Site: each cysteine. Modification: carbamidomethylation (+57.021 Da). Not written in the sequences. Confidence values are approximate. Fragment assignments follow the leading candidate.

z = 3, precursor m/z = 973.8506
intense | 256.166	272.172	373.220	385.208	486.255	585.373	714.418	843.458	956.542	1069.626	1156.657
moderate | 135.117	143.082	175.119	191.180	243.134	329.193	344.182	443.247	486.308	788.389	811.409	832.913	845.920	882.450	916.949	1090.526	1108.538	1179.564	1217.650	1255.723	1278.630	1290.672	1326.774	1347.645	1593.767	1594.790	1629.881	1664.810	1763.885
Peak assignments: {"y3": 373.220, "y8": 956.542, "y7": 843.458, "y2": 272.172, "y10": 1156.657, "y6": 714.418, "b3": 385.208, "b2": 256.166, "b4": 486.255, "y5": 585.373, "y9": 1069.626, "y4": 486.308, "int(LE)": 243.134, "b15 2+": 832.913, "int(LET)": 344.182, "b11": 1290.672, "b14-H2O 2+": 788.389, "b1": 143.082, "y22 2+": 1217.650, "y1": 175.119, "y11": 1255.723, "b16": 1763.885, "b15": 1664.810, "b16 2+": 882.450, "b17-H2O 2+": 916.949, "y15": 1629.881, "y12": 1326.774, "b14": 1593.767}
Likeliest peptide: (+43.01)-VLETPQEIHTVSSEAVSLLEEVITPR, 99%
Mods: carbamylation on the N-terminus | Formula: C127H211N33O45 | Calculated monoisotopic mass: 2918.5237 Da | Intensity explained: 85% | Bond coverage: 17 of 25 | Species: Homo sapiens

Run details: The biological material was derived from Homo sapiens. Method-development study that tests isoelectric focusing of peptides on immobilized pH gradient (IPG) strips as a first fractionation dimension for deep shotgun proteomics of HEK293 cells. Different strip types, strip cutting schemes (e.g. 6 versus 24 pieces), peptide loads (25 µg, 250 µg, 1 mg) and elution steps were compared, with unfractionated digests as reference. Sample conditions: run type: fraction series; strain: HEK293; material: cells; dose: 250 µg peptide; fraction: 01. Protease used: trypsin. Fragmentation type: HCD.